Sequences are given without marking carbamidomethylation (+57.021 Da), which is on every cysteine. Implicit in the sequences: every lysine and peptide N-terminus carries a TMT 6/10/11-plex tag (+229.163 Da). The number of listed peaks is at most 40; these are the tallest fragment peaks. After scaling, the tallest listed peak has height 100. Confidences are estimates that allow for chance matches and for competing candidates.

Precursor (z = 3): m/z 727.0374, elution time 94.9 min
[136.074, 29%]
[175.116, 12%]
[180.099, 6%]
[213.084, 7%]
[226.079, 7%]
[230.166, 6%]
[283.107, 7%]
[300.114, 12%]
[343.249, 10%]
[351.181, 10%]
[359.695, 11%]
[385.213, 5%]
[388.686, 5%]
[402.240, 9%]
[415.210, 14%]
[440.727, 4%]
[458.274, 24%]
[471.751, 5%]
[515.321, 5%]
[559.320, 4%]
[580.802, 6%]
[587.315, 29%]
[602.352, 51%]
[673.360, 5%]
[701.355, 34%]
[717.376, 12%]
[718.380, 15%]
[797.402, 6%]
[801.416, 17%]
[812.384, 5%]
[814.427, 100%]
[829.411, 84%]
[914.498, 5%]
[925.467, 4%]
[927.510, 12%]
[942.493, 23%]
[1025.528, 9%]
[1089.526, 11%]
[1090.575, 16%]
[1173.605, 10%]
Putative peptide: IDENQLM(+15.99)YLPDSIGGLR, 0.99
Modified residues: oxidation on M7 | Formula: C92[13C]4H156N23[15N]O31S | Calculated mass: 2178.1194 Da | Precursor mass error: -13.3 ppm | Matched intensity: 86% | Bond coverage: 14 of 16 | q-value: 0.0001 | Protein match: Erbin (Erbin, Q80TH2) | Location: 283-299 | Protein's organism: Mus musculus | Precursor neutral mass: 2178.090 Da | Order not shown by the fragments: G14-L16
Identified fragments: 136.074 is imm(Y) | 175.116 is y1 | 213.084 is int(PD) | 230.166 is intact tag | 300.114 is int(PDS) | 343.249 is b1 | 385.213 is y4-NH3 | 402.240 is y4 | 458.274 is b2 | 515.321 is y5 | 559.320 is a3 | 587.315 is b3 | 602.352 is y6 | 673.360 is a4 | 701.355 is b4 | 717.376 is y7 | 797.402 is y8-NH3 | 801.416 is a5 | 812.384 is b5-NH3 | 814.427 is y8 | 829.411 is b5 | 914.498 is a6 | 925.467 is b6-NH3 | 927.510 is y9 | 942.493 is b6 | 1025.528 is b7-CH4SO | 1089.526 is b7 | 1090.575 is y10 | 1173.605 is y11-CH4SO

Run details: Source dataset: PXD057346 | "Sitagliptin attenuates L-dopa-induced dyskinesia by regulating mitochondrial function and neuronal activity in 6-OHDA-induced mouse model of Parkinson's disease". The sample comes from Mus musculus. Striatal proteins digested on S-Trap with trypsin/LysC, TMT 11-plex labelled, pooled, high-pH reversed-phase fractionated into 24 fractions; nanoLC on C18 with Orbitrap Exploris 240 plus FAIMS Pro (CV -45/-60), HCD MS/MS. Sample conditions: run type: fraction series; material: striatum; mixed conditions: vehicle + L-dopa and sitagliptin + L-dopa; fraction: fraction 01. Protein cleavage by trypsin. Peptides were fragmented with HCD and the spectra were recorded on Orbitrap Exploris 240.